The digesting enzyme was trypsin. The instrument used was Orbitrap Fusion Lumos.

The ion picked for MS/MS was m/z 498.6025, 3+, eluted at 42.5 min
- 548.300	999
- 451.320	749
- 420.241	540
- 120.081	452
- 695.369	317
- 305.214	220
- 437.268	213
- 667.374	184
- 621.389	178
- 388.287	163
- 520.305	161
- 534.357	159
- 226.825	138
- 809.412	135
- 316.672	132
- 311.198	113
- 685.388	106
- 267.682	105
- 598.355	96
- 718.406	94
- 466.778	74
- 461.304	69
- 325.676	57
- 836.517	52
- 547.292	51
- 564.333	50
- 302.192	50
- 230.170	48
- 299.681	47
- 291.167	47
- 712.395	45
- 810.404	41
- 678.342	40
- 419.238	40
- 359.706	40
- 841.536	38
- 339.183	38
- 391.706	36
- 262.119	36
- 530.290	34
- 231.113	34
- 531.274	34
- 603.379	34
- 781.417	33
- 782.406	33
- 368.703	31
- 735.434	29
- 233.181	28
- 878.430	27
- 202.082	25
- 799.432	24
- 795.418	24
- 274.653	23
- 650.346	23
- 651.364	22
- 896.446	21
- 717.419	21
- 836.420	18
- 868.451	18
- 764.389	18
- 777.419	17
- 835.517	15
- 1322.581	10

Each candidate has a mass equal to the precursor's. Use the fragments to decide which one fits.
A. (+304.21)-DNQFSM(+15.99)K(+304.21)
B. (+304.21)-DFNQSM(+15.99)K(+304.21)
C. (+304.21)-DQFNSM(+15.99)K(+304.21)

Pick C, (+304.21)-DQFNSM(+15.99)K(+304.21). Counting the matched b and y ions gives 7 for A, 7 for B and 10 for C.

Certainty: near certain, 99%
Interpreted peaks: Imm-F 120.081, int(NS) 202.082, int(FN) 262.119, y(2)-64^2+ 267.682, y(2)-17^2+ 291.167, y(2)^2+ 299.681, whole tag 305.214, y(4)-17^2+ 391.706, b(1) 420.241, y(1) 451.320, a(2) 520.305, b(2)-18 530.290, b(2)-17 531.274, y(2)-64 534.357, b(2) 548.300, y(2) 598.355, y(3)-64 621.389, a(3) 667.374, b(3)-17 678.342, y(3) 685.388, b(3) 695.369, y(4)-64 735.434, y(4)-18 781.417, y(4)-17 782.406, y(4) 799.432, b(4) 809.412, a(5) 868.451, b(5)-18 878.430, b(5) 896.446